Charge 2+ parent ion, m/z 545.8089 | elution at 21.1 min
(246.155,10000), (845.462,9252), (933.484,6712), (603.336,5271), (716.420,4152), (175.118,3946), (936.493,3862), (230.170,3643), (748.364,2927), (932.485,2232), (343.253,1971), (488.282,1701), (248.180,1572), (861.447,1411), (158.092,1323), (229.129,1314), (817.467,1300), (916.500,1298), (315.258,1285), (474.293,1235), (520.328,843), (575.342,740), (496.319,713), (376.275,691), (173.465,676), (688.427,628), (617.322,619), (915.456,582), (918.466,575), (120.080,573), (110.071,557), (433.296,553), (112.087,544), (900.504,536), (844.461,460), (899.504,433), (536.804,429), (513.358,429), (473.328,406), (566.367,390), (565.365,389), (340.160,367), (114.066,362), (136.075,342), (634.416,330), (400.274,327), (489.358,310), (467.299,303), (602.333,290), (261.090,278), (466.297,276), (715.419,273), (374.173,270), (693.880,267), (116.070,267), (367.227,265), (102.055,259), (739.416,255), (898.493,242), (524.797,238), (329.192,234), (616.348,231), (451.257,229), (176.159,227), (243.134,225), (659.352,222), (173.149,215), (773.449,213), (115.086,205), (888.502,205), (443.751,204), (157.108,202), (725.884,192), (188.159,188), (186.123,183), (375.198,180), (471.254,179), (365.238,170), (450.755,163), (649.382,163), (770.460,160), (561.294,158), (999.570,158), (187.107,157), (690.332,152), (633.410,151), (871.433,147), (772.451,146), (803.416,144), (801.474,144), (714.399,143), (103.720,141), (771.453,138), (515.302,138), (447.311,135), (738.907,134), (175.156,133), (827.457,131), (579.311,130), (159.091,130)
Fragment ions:
ion	m/z
Imm-E	102.055
Imm-R-NH3	112.087
y1-H2O	157.108
y1-NH3	158.092
y1	175.118
y2-NH3	229.129
whole tag	230.170
int EL	243.134
y2	246.155
int ME	261.090
a1	315.258
b1	343.253
int MEL	374.173
y3	375.198
y4-NH3	471.254
b2	474.293
y4	488.282
precursor-H2O(2+)	536.804
a3	575.342
b3	603.336
y5	617.322
a4	688.427
b4	716.420
y6	748.364
a5	817.467
b5-H2O	827.457
b5	845.462
a6	888.502
b6-H2O	898.493
b6	916.500
Leading candidate: [TMT6plex]-IMELEAR (confidence 99%)
Modified residues: a TMT 6/10/11-plex tag on the N-terminus | Calculated mass: 1089.6055 Da | Share of listed intensity explained: 62% | Organism: Chaetomium thermophilum | Observed mass: 1089.603 Da | Order not fixed by the main ion series: none

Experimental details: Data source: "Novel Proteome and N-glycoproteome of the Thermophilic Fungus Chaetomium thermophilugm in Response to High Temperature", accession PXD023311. Sample from Thermochaetoides thermophila. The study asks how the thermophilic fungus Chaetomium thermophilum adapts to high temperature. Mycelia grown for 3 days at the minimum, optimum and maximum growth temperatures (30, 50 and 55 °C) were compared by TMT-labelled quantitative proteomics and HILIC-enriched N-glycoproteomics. Recorded for this sample: strain: CGMCC 3.17990; material: mycelium; medium: CCM medium; time: 3 days growth; temperature: 30, 50 and 55 °C mixed in one TMT set; fraction: 14. Digestion enzyme: trypsin. Measured on Q Exactive Plus (HCD).